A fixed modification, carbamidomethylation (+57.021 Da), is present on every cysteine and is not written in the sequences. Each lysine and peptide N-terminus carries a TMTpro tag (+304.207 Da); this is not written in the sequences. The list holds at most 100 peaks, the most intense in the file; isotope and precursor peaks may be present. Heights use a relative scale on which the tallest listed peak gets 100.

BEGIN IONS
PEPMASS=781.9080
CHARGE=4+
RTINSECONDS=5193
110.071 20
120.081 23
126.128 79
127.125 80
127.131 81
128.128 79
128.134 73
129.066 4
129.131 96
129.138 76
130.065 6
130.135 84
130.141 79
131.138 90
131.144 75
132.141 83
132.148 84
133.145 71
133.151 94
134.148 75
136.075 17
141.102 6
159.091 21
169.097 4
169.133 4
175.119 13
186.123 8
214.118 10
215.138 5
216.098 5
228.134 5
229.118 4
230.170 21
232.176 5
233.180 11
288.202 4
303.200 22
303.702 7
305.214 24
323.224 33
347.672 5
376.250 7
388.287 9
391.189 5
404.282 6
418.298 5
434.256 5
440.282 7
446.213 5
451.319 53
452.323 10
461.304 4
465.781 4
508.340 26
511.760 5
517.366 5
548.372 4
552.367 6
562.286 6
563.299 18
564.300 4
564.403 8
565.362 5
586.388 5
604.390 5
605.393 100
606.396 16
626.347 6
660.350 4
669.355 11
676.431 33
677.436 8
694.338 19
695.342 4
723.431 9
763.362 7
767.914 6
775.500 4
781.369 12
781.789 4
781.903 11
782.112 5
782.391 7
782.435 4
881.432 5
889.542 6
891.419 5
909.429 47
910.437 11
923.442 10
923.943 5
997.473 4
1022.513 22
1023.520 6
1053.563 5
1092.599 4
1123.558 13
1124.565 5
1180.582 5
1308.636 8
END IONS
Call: EEMSQLTGQNSGDVNVEINVAPGK (prob. 99%)
Mods: only the fixed ones
Molecular formula: C119[13C]14H220N32[15N]4O47S
Theoretical neutral mass: 3123.6003 Da
Error: +0.8 ppm
Cleavages seen: 14 of 23
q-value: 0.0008
Neutral mass: 3123.603 Da
Order not fixed by the main ion series: S4-Q5, N10-I18
Peak labels: 126.128 tag reporter, 127.125 tag reporter, 127.131 tag reporter, 128.128 tag reporter, 128.134 tag reporter, 129.131 tag reporter, 129.138 tag reporter, 130.135 tag reporter, 130.141 tag reporter, 131.138 tag reporter, 131.144 tag reporter, 132.141 tag reporter, 132.148 tag reporter, 133.145 tag reporter, 133.151 tag reporter, 134.148 tag reporter, 141.102 int(AP-CO), 169.097 int(AP), 186.123 int(VN-CO), 214.118 int(VN), 215.138 int(LT), 216.098 int(SQ), 228.134 int(IN), 229.118 int(VE), 303.200 y3++, 303.702 y3++ M+1, 305.214 cleaved tag, 434.256 b1, 451.319 y1, 452.323 y1 M+1, 508.340 y2, 563.299 b2, 564.300 b2 M+1, 605.393 y3, 606.396 y3 M+1, 676.431 y4, 677.436 y4 M+1, 694.338 b3, 695.342 b3 M+1, 763.362 b4-H2O, 775.500 y5, 781.903 p++++, 881.432 a5, 889.542 y6, 891.419 b5-H2O, 909.429 b5, 910.437 b5 M+1, 1022.513 b6, 1023.520 b6 M+1, 1123.558 b7, 1124.565 b7 M+1, 1180.582 b8, 1308.636 b9

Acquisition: Sample origin: Homo sapiens. Digestion was done with trypsin. Mass spectrometer: Orbitrap Exploris 480. Fragmentation method: HCD.